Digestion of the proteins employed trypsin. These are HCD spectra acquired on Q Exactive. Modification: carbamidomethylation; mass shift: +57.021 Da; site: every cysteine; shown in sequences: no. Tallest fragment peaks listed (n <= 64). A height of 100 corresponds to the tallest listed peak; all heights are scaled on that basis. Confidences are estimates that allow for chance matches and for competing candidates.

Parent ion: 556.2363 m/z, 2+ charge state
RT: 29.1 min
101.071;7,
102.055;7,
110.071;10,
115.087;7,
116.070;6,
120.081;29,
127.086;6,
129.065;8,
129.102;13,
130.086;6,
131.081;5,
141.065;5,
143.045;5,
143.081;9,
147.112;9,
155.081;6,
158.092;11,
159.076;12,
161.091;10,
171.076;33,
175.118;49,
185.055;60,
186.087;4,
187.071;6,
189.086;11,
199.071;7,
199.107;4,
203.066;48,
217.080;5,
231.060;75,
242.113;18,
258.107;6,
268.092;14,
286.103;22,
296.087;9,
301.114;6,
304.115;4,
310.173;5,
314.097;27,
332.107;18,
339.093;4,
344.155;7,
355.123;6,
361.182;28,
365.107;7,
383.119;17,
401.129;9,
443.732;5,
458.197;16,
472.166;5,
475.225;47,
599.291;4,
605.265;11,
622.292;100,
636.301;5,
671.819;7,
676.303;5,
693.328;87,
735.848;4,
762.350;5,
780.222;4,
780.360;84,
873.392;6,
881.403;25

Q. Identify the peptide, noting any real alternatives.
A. DDTSAFNGER, 99%

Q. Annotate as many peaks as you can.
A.
- 102.055: imm(E)
- 120.081: imm(F)
- 131.081: internal-SA-CO
- 141.065: internal-SA-H2O
- 158.092: y(1)-NH3+
- 159.076: internal-SA
- 161.091: internal-TS-CO
- 171.076: internal-TS-H2O
- 175.118: y(1)+
- 187.071: internal-GE
- 189.086: internal-TS
- 199.071: internal-DT-H2O
- 203.066: a(2)+
- 217.080: internal-DT
- 231.060: b(2)+
- 301.114: internal-NGE
- 304.115: a(3)+
- 314.097: b(3)-H2O+
- 332.107: b(3)+
- 344.155: y(3)-NH3+
- 361.182: y(3)+
- 401.129: b(4)-H2O+
- 458.197: y(4)-NH3+
- 472.166: b(5)-H2O+
- 475.225: y(4)+
- 605.265: y(5)-NH3+
- 622.292: y(5)+
- 676.303: y(6)-NH3+
- 693.328: y(6)+
- 762.350: y(7)-H2O+
- 780.360: y(7)+
- 881.403: y(8)+

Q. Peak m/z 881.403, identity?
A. m/z 881.403: y(8)+, the last 8 residues (TSAFNGER), charge 1+.

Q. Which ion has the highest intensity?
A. m/z 622.292 is identified as y(5)+, representing the last 5 residues (FNGER), charge 1+.

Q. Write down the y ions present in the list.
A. y1, y3, y4, y5, y6, y7 and y8.